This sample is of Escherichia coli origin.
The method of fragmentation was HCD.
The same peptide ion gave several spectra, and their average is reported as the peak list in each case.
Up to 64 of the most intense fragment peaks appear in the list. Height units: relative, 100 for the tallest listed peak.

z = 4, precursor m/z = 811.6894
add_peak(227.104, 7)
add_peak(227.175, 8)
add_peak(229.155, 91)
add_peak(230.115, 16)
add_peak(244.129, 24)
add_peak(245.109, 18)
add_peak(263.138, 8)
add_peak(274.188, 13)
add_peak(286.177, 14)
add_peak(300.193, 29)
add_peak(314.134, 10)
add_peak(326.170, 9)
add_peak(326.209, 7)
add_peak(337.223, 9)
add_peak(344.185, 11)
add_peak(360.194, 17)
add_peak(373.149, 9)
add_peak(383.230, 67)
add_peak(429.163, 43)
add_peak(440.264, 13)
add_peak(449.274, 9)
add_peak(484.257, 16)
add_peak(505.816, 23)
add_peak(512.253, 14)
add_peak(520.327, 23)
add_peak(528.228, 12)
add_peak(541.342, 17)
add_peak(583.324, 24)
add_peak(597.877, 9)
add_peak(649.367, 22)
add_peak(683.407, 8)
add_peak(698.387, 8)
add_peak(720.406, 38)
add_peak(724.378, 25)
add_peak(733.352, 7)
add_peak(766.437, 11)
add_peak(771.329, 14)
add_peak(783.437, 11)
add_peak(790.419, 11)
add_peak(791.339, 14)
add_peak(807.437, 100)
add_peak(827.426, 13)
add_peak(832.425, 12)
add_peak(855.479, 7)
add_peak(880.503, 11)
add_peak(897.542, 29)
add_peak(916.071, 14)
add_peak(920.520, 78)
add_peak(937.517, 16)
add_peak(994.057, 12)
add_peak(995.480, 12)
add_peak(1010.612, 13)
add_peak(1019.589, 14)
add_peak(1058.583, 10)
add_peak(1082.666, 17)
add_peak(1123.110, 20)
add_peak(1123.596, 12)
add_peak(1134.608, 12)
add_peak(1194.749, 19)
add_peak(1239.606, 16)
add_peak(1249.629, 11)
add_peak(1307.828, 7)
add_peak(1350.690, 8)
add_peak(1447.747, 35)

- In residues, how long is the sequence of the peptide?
  31 residues.

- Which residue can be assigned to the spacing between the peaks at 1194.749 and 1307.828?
  That is a gap of 113.079, so it matches leucine or isoleucine (L/I) (residue mass 113.084).

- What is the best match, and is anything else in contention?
  LLKADAATLLALLTSDDAPTDDVLSAEFVVR [high, 99%]

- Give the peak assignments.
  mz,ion
807.44,y7
920.52,y8
429.16,PTDD internal
720.41,y6
1447.75,y13
300.19,VLS internal
897.54,b9
724.38,y13^2
244.13,AAT internal
520.33,y4
505.82,b10^2
649.37,y5
1194.75,b12
1019.59,y9
286.18,ATL internal
274.19,y2
440.26,b9-H2O^2
1134.61,y10
528.23,PTDDV internal
790.42,y7-NH3
766.44,b8-H2O
880.50,b9-NH3
1249.63,y11
314.13,PTD internal
449.27,b9^2
597.88,b12^2
683.41,b7
1350.69,y12
227.18,b2
1307.83,b13

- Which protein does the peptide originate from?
  Multiphosphoryl transfer protein (fruB, P69811), residues 263 to 293.

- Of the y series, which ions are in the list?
  y2, y4, y5, y6, y7, y8, y9, y10, y11, y12 and y13.

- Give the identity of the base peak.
  The ion observed at m/z 807.437 is y7. It represents the last 7 residues (SAEFVVR), charge 1+.